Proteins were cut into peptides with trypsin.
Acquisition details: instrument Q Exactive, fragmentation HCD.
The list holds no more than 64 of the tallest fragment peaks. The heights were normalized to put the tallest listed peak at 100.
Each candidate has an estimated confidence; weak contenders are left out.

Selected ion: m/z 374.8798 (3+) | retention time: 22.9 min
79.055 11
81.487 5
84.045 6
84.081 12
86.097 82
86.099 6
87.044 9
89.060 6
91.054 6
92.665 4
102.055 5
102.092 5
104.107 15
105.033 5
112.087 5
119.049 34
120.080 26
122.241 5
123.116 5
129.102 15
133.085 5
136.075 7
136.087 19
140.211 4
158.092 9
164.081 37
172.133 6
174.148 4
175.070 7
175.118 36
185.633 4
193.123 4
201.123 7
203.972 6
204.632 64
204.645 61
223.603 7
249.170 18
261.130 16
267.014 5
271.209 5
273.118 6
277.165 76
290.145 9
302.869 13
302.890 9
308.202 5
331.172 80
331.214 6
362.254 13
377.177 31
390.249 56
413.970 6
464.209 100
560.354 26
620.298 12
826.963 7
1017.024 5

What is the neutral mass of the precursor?
It comes to 1121.618 Da, via (m/z − 1.00728) × 3.

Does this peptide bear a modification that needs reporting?
Yep: an acetaldehyde adduct on the N-terminus.

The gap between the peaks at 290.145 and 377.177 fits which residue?
The step is 87.032; serine (S) has residue mass 87.032 and matches it.

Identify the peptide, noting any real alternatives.
[Delta:H(2)C(2)]-HLIIGVSSDR 90%

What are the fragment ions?
175.12 → y1
290.15 → y2
377.18 → y3
464.21 → y4
620.30 → y6
164.08 → b1
277.17 → b2
390.25 → b3
560.35 → b5
158.09 → y1-NH3
273.12 → y2-NH3
223.60 → y4-H2O 2+
136.09 → a1
249.17 → a2
362.25 → a3
175.07 → internal SS
86.10 → immonium L/I
112.09 → immonium R-NH3

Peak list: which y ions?
y1, y2, y3, y4 and y6.